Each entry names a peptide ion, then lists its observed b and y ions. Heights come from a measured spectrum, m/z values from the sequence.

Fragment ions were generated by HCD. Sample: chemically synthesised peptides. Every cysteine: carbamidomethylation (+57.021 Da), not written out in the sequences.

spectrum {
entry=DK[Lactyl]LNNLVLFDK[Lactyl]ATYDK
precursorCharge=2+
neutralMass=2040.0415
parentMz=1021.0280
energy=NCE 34
m/e;norm. int.;label
147.113;10;y1
262.140;18;y2
316.150;100;b2
425.203;17;y3
429.234;31;b3
526.251;38;y4
543.277;7;b4
597.288;31;y5
657.320;10;b5
758.406;1;b12²⁺
770.404;21;b6
797.404;33;y6
869.473;9;b7
912.431;27;y7
1059.499;46;y8
1172.583;66;y9
1271.652;45;y10
1384.736;12;y11
1498.779;10;y12
1612.822;11;y13
1725.906;3;y14
}

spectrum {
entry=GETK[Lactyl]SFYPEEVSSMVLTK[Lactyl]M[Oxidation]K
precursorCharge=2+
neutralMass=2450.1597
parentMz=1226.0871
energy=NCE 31
m/e;norm. int.;label
147.113;6;y1
187.071;13;b2
294.148;25;y2
488.235;12;b4
494.264;10;y3
575.267;13;b5
595.312;32;y4
708.396;39;y5
722.336;14;b6
783.891;12;y13²⁺
807.464;11;y6
865.423;11;y14²⁺
872.393;1;b15²⁺
885.399;21;b7
938.505;7;y7
938.957;1;y15²⁺
1025.537;18;y8
1111.494;2;b9
1112.569;15;y9
1153.034;3;b19²⁺
1211.637;14;y10
1339.605;5;b11
1340.680;7;y11
1469.723;6;y12
1566.775;100;y13
1644.710;2;b14
1729.839;18;y14
1743.778;1;b15
1876.907;1;y15
1957.910;1;b17
1963.939;1;y16
}

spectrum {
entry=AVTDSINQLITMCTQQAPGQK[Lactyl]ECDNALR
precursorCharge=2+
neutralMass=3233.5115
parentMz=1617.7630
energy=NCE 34
m/e;norm. int.;label
171.113;13;b2
175.119;48;y1
288.203;15;y2
359.240;17;y3
473.283;100;y4
474.219;26;b5
587.304;24;b6
588.310;24;y5
701.346;24;b7
829.405;59;b8
942.489;57;b9
1055.573;18;b10
1262.579;11;y10
}

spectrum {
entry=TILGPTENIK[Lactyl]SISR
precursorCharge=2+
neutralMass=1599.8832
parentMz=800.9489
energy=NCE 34
m/e;norm. int.;label
175.119;27;y1
215.139;68;b2
262.151;15;y2
328.223;4;b3
375.235;8;y3
385.245;4;b4
462.267;31;y4
608.830;33;y10²⁺
637.341;14;y11²⁺
662.383;48;y5
693.883;4;y12²⁺
775.467;20;y6
826.430;3;b8
889.510;50;y7
1018.553;36;y8
1119.600;31;y9
1216.653;68;y10
1273.675;100;y11
1386.759;53;y12
}